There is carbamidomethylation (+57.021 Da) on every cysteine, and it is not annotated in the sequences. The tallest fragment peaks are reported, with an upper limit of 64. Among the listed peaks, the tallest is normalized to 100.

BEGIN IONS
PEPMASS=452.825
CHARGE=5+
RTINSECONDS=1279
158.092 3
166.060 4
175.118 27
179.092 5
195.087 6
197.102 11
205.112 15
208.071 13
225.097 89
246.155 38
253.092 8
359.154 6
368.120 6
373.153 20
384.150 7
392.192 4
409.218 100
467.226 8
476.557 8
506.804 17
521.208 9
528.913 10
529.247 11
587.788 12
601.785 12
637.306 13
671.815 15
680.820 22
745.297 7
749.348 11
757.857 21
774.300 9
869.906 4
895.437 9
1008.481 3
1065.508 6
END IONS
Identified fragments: 175.118 = y1; 246.155 = y2; 409.218 = y3; 205.112 = y3^2; 225.097 = b2; 745.297 = b8; 373.153 = b8^2; 749.348 = b15^2; 528.913 = b16^3; 869.906 = b18^2; 158.092 = y1-NH3; 392.192 = y3-NH3; 197.102 = a2; 195.087 = int GH; 253.092 = int DH; 384.150 = int PGGGD; 521.208 = int PGGGDH; 529.247 = b16^3 M+1
Top candidate: SHPGGGDHVFIQGHASPGIYAR
ID confidence: 90%
Mods: none
Formula: C100H146N32O29
Monoisotopic mass: 2259.0933 Da
Protein: Pyruvate dehydrogenase E1 component (aceE, A0R0B0)
Location: 157-178
Species: Mycolicibacterium smegmatis
Order not shown by the fragments: S1-H2, P3-H8, V9-A15, P17-G18

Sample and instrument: Organism of origin: Mycolicibacterium smegmatis. Sample conditions: material: cells; genotype: wild type (untagged); time: stationary phase (24 h); medium: Middlebrook 7H9 with 0.2% glycerol and 0.05% Tween 80; extract: anti-FLAG immunoprecipitation eluate. Proteolytic enzyme: trypsin. The peptide ions were fragmented by HCD; the mass spectrometer was Orbitrap Fusion Lumos.